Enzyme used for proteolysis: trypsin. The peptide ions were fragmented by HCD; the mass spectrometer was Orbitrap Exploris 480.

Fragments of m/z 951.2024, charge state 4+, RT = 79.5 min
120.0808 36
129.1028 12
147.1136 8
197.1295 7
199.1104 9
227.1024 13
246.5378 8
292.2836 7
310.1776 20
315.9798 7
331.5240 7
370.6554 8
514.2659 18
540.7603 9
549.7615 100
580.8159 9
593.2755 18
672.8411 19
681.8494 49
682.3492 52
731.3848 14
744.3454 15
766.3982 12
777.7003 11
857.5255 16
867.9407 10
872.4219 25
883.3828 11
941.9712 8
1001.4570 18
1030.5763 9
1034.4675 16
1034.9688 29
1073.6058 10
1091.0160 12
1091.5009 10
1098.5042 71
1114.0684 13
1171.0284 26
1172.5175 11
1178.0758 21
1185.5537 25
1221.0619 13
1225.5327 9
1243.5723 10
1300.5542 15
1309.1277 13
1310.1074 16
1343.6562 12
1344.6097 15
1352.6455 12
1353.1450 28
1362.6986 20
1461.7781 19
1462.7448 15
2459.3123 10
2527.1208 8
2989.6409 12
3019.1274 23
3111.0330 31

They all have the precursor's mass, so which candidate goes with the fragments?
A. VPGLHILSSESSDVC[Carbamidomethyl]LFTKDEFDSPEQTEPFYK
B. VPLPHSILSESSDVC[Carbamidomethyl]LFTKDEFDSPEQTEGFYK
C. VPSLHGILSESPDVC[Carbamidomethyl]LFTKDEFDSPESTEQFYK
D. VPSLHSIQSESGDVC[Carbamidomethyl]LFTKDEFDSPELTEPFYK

VPLPHSILSESSDVC[Carbamidomethyl]LFTKDEFDSPEQTEGFYK, option B. Matching b and y ions: 4 for A, 26 for B, 3 for C and 3 for D.

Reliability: secure
Peak labels:
| m/z | ion |
|---|---|
| 120.0808 | Imm-F |
| 129.1028 | y1-18 |
| 147.1136 | y1 |
| 197.1295 | b2 |
| 227.1024 | int PE |
| 310.1776 | y2 |
| 514.2659 | y4 |
| 540.7603 | y9-18^2 |
| 549.7615 | y9^2 |
| 580.8159 | b11^2 |
| 593.2755 | y10^2 |
| 672.8411 | b13-18^2 |
| 681.8494 | b13^2 |
| 682.3492 | b13^2 M+1 |
| 731.3848 | b14^2 |
| 744.3454 | y6 |
| 857.5255 | b8 |
| 867.9407 | b16^2 |
| 872.4219 | y7 |
| 1001.4570 | y8 |
| 1034.4675 | y17^2 |
| 1034.9688 | y17^2 M+1 |
| 1073.6058 | b10 |
| 1091.0160 | y18^2 |
| 1098.5042 | y9 |
| 1171.0284 | y19^2 |
| 1178.0758 | b21^2 |
| 1185.5537 | y10 |
| 1300.5542 | y11 |
| 1309.1277 | b23^2 |
| 1343.6562 | b24-18^2 |
| 1352.6455 | b24^2 |
| 1353.1450 | b24^2 M+1 |
| 1362.6986 | b13 |
| 1461.7781 | b14 |